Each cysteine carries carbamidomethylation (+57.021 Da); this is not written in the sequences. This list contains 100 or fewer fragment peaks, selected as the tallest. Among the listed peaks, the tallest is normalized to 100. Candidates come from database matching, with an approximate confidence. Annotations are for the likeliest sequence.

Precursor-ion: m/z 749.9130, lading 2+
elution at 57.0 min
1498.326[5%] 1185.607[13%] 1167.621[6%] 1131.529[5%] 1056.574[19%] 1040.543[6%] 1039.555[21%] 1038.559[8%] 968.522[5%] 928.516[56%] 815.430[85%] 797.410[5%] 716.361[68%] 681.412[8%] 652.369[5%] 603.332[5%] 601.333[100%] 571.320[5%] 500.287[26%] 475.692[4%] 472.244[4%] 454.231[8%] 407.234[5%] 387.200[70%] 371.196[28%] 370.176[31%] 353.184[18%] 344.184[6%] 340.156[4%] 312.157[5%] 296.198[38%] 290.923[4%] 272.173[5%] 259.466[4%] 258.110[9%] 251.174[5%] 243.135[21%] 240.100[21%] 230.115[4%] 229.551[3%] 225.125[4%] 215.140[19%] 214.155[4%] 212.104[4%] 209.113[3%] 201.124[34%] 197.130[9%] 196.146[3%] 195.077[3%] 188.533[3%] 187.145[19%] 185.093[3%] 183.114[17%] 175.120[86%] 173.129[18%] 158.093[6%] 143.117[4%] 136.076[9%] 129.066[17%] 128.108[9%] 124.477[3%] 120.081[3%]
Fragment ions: 175.120 = y1 +R, 387.200 = y3 +PD, 500.287 = y4 +L, 601.333 = y5 +T, 716.361 = y6 +D, 815.430 = y7 +V, 928.516 = y8 +I, 1056.574 = y9 +Q, 1185.607 = y10 +E, 201.124 = b2 +VT, 158.093 = y1-NH3, 370.176 = y3-NH3, 1038.559 = y9-H2O, 1039.555 = y9-NH3, 183.114 = b2-H2O, 296.198 = b3-H2O, 173.129 = a2, 187.145 = int TI-CO, 197.130 = int TI-H2O, 215.140 = int TI, 225.125 = int IE-H2O, 230.115 = int EQ-CO, 240.100 = int EQ-H2O, 243.135 = int IE, 258.110 = int EQ, 344.184 = int TIE, 353.184 = int IEQ-H2O, 371.196 = int IEQ, 472.244 = int TIEQ
Candidates:
- VTIEQIVDTLPDR (prob. 0.99)
Elemental formula: C65H111N17O23 | Calculated mass: 1497.8039 Da | Precursor error: +5.1 ppm | Organism: Homo sapiens | Precursor neutral mass: 1497.811 Da | Residues the ladder does not order: V1-T2, P11-D12

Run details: Material from Homo sapiens was analysed. Fragmentation type: HCD.